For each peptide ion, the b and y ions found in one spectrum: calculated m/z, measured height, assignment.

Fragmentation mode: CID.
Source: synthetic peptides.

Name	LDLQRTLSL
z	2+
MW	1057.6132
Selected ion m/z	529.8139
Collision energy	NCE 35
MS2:
219.134; 504 y2
229.118; 117 b2
295.187; 2 y5(2+)
332.218; 39 y3
342.202; 70 b3
359.216; 16 y6(2+)
364.208; 25 b6(2+)
415.758; 440 y7(2+)
420.751; 116 b7(2+)
433.266; 78 y4
464.267; 630 b8(2+)
470.261; 67 b4
473.272; 34 y8(2+)
589.367; 293 y5
626.362; 150 b5
717.425; 226 y6
727.410; 138 b6
830.509; 256 y7
840.494; 1000 b7
927.526; 161 b8
945.536; 70 y8
END

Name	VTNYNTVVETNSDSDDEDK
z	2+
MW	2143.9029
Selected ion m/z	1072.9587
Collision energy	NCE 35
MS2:
315.166; 5 b3
391.182; 28 y3
478.230; 44 b4
506.209; 56 y4
563.213; 5 y10(2+)
592.273; 76 b5
621.236; 49 y5
677.268; 59 y12(2+)
693.320; 68 b6
708.268; 144 y6
777.326; 32 y14(2+)
792.389; 221 b7
823.295; 116 y7
891.457; 170 b8
910.327; 177 y8
915.879; 47 y16(2+)
1020.500; 159 b9
1024.370; 279 y9
1121.547; 44 b10
1125.418; 548 y10
1235.590; 58 b11
1254.460; 950 y11
1322.622; 58 b12
1353.529; 1000 y12
1437.649; 37 b13
1452.597; 224 y13
1524.681; 19 b14
1553.645; 155 y14
1639.708; 28 b15
1667.688; 103 y15
1754.735; 10 b16
1830.751; 25 y16
1883.778; 18 b17
1998.805; 9 b18
END

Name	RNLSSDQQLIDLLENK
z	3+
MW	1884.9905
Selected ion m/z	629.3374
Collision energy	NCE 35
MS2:
236.137; 5 b4(2+)
252.145; 1 y4(2+)
261.156; 106 y2
271.151; 6 b2
279.653; 2 b5(2+)
337.167; 28 b6(2+)
366.200; 7 y6(2+)
384.235; 40 b3
390.198; 439 y3
401.196; 60 b7(2+)
422.742; 53 y7(2+)
465.225; 216 b8(2+)
471.267; 52 b4
479.284; 56 y8(2+)
503.282; 256 y4
521.767; 954 b9(2+)
543.314; 39 y9(2+)
558.299; 29 b5
578.309; 715 b10(2+)
607.343; 75 y10(2+)
616.366; 115 y5
635.823; 94 b11(2+)
664.856; 4 y11(2+)
673.326; 67 b6
692.365; 561 b12(2+)
708.372; 12 y12(2+)
731.393; 650 y6
748.907; 1000 b13(2+)
801.385; 84 b7
808.430; 9 y14(2+)
813.428; 451 b14(2+)
844.477; 554 y7
865.452; 1 y15(2+)
870.450; 193 b15(2+)
929.444; 137 b8
957.562; 168 y8
1042.528; 87 b9
1085.620; 29 y9
1155.612; 16 b10
1270.639; 6 b11
1328.706; 1 y11
1383.723; 2 b12
END

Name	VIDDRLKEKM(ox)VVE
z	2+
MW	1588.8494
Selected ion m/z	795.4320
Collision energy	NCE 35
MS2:
247.129; 11 y2
328.187; 5 b3
346.197; 22 y3
443.214; 15 b4
485.272; 6 b8(2+)
493.233; 17 y4
496.278; 4 y8(2+)
549.319; 63 b9(2+)
574.329; 87 y9(2+)
599.315; 50 b5
621.328; 60 y5
622.837; 63 b10(2+)
631.842; 209 y10(2+)
672.371; 315 b11(2+)
712.399; 103 b6
721.905; 1000 b12(2+)
745.898; 21 y12(2+)
750.370; 47 y6
840.494; 123 b7
878.465; 12 y7
969.536; 107 b8
991.549; 14 y8
1097.631; 141 b9
1147.650; 12 y9
1244.667; 13 b10
1262.677; 5 y10
1343.735; 4 b11
1377.704; 10 y11
1442.804; 2 b12
END